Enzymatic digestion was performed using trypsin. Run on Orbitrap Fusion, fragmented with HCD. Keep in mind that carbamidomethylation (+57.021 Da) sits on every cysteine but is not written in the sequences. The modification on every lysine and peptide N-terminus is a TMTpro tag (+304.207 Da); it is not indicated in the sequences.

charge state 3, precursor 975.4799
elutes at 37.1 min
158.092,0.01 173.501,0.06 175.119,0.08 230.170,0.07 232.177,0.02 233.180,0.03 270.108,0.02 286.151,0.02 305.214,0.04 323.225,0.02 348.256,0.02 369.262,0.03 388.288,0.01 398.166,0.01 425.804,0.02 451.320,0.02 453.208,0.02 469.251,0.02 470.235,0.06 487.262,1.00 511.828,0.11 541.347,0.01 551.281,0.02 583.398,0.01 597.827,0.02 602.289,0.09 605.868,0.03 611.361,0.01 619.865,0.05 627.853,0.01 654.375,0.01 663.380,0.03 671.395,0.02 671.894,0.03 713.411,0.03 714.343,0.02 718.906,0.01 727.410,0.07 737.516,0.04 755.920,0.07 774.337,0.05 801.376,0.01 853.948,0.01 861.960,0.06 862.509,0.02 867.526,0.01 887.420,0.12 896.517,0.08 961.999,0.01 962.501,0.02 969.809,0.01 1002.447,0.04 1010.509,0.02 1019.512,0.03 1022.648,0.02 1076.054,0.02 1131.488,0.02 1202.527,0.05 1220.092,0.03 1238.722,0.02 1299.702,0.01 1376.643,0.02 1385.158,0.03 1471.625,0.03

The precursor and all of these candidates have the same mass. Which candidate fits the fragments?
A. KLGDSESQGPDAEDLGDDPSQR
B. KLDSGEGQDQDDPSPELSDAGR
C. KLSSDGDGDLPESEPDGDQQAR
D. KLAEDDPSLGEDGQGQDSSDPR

KLGDSESQGPDAEDLGDDPSQR, candidate A.

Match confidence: very strong, 99%
Interpreted peaks:
mz,ion
158.092,y1-NH3
175.119,y1
270.108,internal GPD
286.151,y2-NH3
305.214,intact tag
369.262,b1++
398.166,internal QGPD
425.804,b2++
469.251,y4-H2O
470.235,y4-NH3
487.262,y4
511.828,b4++
602.289,y5
619.865,b6++
654.375,b7-H2O++
663.380,b7++
727.410,b8++
737.516,b1
755.920,b9++
774.337,y7
861.960,b11++
887.420,y8
961.999,b13++
962.501,b13++ isotope
969.809,p-NH3+++
1002.447,y9
1010.509,b14-H2O++
1019.512,b14++
1022.648,b4
1076.054,b15++
1131.488,y10
1202.527,y11
1238.722,b6
1471.625,y14